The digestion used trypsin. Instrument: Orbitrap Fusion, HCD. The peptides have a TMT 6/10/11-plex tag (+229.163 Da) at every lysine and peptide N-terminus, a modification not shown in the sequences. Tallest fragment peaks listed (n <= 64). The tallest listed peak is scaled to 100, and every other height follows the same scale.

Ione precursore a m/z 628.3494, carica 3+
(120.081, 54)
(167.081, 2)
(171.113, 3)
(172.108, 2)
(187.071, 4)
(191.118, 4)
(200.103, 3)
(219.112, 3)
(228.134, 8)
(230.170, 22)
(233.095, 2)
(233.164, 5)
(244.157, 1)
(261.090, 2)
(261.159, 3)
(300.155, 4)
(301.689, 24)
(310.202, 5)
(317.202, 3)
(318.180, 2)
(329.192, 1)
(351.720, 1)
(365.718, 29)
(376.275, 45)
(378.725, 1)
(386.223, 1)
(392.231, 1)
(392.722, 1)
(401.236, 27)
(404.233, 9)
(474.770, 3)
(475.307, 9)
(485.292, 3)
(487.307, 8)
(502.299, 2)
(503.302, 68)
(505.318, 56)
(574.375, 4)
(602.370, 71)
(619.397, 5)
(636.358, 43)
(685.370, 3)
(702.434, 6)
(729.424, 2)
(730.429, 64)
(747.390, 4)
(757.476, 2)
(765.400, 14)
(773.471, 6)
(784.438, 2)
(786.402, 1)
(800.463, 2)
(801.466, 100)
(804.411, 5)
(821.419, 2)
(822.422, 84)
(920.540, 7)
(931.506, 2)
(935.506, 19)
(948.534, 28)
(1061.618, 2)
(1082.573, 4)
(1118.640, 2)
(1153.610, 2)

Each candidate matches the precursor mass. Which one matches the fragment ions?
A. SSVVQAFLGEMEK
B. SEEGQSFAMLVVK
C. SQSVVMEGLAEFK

SSVVQAFLGEMEK, choice A. The b and y ions that match come to 17 for A, 2 for B and 4 for C.

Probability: 99%
Marked peaks:
* 120.081 = immonium F
* 171.113 = int(LG)
* 172.108 = int(QA-CO)
* 187.071 = int(GE)
* 191.118 = int(AF-CO)
* 200.103 = int(QA)
* 219.112 = int(AF)
* 228.134 = int(VQ)
* 230.170 = cleaved tag
* 233.095 = int(EM-CO)
* 233.164 = int(FL-CO)
* 244.157 = y_2-H2O++
* 261.090 = int(EM)
* 261.159 = int(FL)
* 300.155 = int(LGE)
* 317.202 = b_1
* 318.180 = int(FLG)
* 376.275 = y_1
* 386.223 = b_2-H2O
* 404.233 = b_2
* 475.307 = a_3
* 485.292 = b_3-H2O
* 487.307 = y_2-H2O
* 503.302 = b_3
* 505.318 = y_2
* 574.375 = a_4
* 602.370 = b_4
* 636.358 = y_3
* 702.434 = a_5
* 730.429 = b_5
* 747.390 = y_4-H2O
* 765.400 = y_4
* 773.471 = a_6
* 784.438 = b_6-NH3
* 801.466 = b_6
* 804.411 = y_5-H2O
* 822.422 = y_5
* 920.540 = a_7
* 931.506 = b_7-NH3
* 935.506 = y_6
* 948.534 = b_7
* 1061.618 = b_8
* 1082.573 = y_7
* 1118.640 = b_9
* 1153.610 = y_8